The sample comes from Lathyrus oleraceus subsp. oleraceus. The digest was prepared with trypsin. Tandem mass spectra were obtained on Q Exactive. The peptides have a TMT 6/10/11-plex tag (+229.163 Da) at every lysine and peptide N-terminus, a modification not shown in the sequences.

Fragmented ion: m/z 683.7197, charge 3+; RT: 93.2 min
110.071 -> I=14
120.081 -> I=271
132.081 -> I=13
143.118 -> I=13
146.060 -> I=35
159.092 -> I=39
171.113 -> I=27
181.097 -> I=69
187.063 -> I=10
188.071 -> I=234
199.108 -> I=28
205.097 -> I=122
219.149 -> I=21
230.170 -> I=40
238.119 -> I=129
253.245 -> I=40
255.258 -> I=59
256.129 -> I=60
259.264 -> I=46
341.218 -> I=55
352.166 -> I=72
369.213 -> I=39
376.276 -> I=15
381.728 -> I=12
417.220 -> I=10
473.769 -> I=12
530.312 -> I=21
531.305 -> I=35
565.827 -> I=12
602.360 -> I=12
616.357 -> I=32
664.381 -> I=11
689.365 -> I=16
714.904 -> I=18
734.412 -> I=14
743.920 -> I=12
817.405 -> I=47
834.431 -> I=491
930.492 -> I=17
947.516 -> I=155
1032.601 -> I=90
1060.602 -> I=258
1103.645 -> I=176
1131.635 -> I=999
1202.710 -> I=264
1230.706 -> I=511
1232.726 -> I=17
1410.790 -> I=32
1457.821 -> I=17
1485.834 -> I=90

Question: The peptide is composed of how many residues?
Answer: The peptide has 16 residues.

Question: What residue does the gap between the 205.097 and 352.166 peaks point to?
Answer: The separation is 147.069, consistent with phenylalanine (F) at residue mass 147.068.

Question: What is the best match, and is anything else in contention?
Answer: FREGDIIAVPTGIVFW [very strong]

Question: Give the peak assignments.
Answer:
120.081	imm(F)
143.118	internal AV-CO
159.092	imm(W)
171.113	internal AV
181.097	internal PT-H2O
199.108	internal PT
205.097	y1
230.170	intact tag
238.119	internal PTG-H2O
256.129	internal PTG
352.166	y2
369.213	internal AVPT
664.381	b10^2+
714.904	b11^2+
734.412	b12-H2O^2+
817.405	b5-NH3
834.431	b5
930.492	b6-NH3
947.516	b6
1032.601	a7
1060.602	b7
1103.645	a8
1131.635	b8
1202.710	a9
1230.706	b9
1410.790	b11-H2O
1485.834	b12

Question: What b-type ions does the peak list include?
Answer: b5, b6, b7, b8, b9, b10, b11 and b12.

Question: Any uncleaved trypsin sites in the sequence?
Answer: 1, C-terminal to R2.

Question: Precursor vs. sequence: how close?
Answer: Error +3.6 ppm vs. calculated m/z 683.7172.

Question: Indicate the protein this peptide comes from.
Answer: Legumin A2 (LEGA2, P15838, Pisum sativum), residues 136 to 151; number of other genes with the same peptide: 4.